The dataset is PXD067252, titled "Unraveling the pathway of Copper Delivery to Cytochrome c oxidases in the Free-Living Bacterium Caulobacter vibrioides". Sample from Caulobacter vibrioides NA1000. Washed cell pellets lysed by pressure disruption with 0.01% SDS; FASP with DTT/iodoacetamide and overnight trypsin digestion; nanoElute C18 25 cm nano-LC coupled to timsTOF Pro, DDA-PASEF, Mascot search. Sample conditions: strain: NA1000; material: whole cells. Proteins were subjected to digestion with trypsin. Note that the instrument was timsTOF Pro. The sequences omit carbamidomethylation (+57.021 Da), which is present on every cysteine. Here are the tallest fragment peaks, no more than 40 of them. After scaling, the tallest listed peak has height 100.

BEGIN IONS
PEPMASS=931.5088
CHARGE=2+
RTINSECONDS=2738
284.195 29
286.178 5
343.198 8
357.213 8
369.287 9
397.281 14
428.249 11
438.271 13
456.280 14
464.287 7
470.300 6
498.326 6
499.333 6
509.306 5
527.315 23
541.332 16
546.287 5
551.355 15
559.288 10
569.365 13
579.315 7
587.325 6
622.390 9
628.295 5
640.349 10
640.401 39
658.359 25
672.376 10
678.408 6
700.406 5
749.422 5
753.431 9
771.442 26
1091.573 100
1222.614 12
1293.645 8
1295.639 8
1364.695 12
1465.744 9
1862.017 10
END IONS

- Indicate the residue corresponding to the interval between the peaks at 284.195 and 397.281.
  Subtraction gives 113.086, which matches the residue mass of leucine or isoleucine (L/I) (113.084).

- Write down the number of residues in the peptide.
  It has 19 residues.

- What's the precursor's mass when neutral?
  First m/z − 1.00728, then × 2: 1861.003 Da.

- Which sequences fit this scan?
  IVAITAAMPSGTGLDLFGK (near certain)

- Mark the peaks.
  {"y11": 1091.57, "b7": 640.40, "b3": 284.20, "b8": 771.44, "b6-H2O": 551.36, "b4": 397.28, "b6": 569.37, "y12": 1222.61, "y14": 1364.70, "p": 1862.02, "y15": 1465.74, "b8-H2O": 753.43, "b7-H2O": 622.39, "a4": 369.29, "y13": 1293.65, "int(AITA)": 357.21, "y4": 464.29, "y5": 579.32, "b5": 498.33, "y7": 749.42, "int(AIT)": 286.18, "y11 2+": 546.29}